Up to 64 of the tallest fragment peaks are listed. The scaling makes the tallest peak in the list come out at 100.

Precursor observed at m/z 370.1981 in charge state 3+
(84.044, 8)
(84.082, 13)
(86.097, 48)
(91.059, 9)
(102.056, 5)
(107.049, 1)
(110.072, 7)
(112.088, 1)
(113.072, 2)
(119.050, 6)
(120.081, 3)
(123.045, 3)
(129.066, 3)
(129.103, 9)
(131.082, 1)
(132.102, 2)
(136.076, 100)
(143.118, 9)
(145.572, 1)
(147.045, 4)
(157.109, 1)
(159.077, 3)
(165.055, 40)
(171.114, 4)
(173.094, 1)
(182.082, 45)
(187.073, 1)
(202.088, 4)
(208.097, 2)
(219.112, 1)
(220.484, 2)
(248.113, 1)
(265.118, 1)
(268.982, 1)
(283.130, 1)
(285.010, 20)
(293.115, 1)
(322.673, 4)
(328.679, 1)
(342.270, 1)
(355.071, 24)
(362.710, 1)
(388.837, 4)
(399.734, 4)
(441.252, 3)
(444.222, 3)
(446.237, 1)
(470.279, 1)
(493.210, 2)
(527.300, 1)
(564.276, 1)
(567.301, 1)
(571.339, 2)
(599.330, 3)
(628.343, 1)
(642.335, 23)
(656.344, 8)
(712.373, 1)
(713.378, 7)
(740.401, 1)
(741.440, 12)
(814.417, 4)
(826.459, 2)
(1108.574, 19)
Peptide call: RGKGAEGLGTY, 0.99
PTMs: none
Precursor mass error: +4.7 ppm
Intensity explained: 55%
Bond coverage: 5 of 10
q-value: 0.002
Stretches of unproven order: R1-A5, L8-G9
Fragment annotation:
mz,ion
84.044,imm. E-H2O
84.082,imm. K-NH3
86.097,imm. L/I
102.056,imm. E
112.088,imm. R-NH3
129.066,GA internal
131.082,GT-CO internal
136.076,imm. Y
143.118,GL-CO internal
159.077,GT internal
171.114,GL internal
182.082,y1
187.073,EG internal
265.118,y2-H2O
283.130,y2
328.679,b7^2
470.279,b5
599.330,b6
656.344,b7
826.459,b9
1108.574,parent

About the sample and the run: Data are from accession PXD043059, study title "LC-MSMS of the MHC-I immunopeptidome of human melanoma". The sample was obtained from Homo sapiens. Conditions of this sample: extract: MHC class I immunoprecipitated peptides. The peptides were measured without protease digestion. What were the spectra measured on? orbitrap.